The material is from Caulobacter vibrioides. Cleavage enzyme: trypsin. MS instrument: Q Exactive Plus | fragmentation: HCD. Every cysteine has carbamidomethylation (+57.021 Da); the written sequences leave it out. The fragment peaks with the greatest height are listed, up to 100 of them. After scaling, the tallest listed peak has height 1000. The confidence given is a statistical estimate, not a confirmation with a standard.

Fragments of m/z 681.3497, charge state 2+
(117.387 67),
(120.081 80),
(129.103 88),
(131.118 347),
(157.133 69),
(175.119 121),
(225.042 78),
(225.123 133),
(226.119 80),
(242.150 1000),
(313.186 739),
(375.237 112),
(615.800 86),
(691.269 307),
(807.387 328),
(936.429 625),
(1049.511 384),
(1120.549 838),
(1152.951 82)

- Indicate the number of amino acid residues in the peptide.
  12 amino acid residues.

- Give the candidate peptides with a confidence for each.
  LQAIETSEDSLR
Confidence in the match: near certain, 99%

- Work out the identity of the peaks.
  175.12 is y1, 225.12 is b2-NH3, 242.15 is b2, 313.19 is b3, 375.24 is y3, 615.80 is y11-H2O²⁺, 807.39 is y7, 936.43 is y8, 1049.51 is y9, 1120.55 is y10

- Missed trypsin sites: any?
  Missed cleavages: none.

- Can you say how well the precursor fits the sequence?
  The calculated m/z equals 681.3490; accordingly, the error equals +1.0 ppm.